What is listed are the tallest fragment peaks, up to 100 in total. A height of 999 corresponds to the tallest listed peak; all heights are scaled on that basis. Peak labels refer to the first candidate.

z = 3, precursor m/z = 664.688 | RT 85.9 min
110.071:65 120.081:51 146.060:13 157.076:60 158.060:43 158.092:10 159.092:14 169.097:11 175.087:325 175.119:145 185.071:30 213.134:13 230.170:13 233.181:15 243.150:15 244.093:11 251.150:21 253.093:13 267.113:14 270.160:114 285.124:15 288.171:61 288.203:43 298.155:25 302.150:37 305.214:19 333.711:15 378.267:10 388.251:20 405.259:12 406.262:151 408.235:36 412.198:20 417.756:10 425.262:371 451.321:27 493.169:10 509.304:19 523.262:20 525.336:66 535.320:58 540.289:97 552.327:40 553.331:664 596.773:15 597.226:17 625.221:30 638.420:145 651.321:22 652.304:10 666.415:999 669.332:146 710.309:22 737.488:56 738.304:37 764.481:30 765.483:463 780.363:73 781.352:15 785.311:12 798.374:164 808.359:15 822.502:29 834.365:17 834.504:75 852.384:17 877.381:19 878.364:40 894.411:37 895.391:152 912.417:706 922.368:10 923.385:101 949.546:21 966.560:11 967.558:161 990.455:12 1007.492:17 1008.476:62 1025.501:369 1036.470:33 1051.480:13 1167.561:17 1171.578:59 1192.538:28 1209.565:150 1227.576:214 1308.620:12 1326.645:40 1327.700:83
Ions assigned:
110.071,immonium H
120.081,immonium F
158.092,y1-NH3
159.092,immonium W
175.119,y1
213.134,y3 2+
244.093,int NE
251.150,int HL
253.093,int DH
288.203,y2
302.150,int VW(+15.99)
305.214,tag ion
378.267,a1
406.262,b1
408.235,y3-NH3
425.262,y3
523.262,y4-NH3
525.336,a2
535.320,b2-H2O
540.289,y4
553.331,b2
638.420,a3
651.321,y5-H2O
652.304,y5-NH3
666.415,b3
669.332,y5
737.488,a4
765.483,b4
780.363,y6-H2O
781.352,y6-NH3
798.374,y6
894.411,y7-H2O
895.391,y7-NH3
912.417,y7
949.546,b5-H2O
967.558,b5
1007.492,y8-H2O
1008.476,y8-NH3
1025.501,y8
1209.565,y9-H2O
1227.576,y9
1326.645,y10
Ranking:
- (+304.21)-TFLVW(+15.99)INEEDHLR (confidence 0.90)
Modified residues: a TMTpro tag on the N-terminus and oxidation on W5; Backbone bonds with an ion: 12 of 12; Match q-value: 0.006; Protein: Creatine kinase B-type (Ckb, P07335); Protein's organism: Rattus norvegicus; Measured neutral mass: 1991.042 Da

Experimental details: The origin of the sample is Rattus norvegicus. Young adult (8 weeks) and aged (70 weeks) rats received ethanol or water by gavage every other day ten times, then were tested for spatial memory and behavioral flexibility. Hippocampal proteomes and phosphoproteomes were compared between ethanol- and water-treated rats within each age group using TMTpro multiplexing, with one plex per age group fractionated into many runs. Sample details: material: hippocampus; time: young adult (8 weeks old at start); tmt mix: ethanol gavage and water gavage rats; fraction: 5. Proteins were digested with trypsin. Instrument: Q Exactive HF.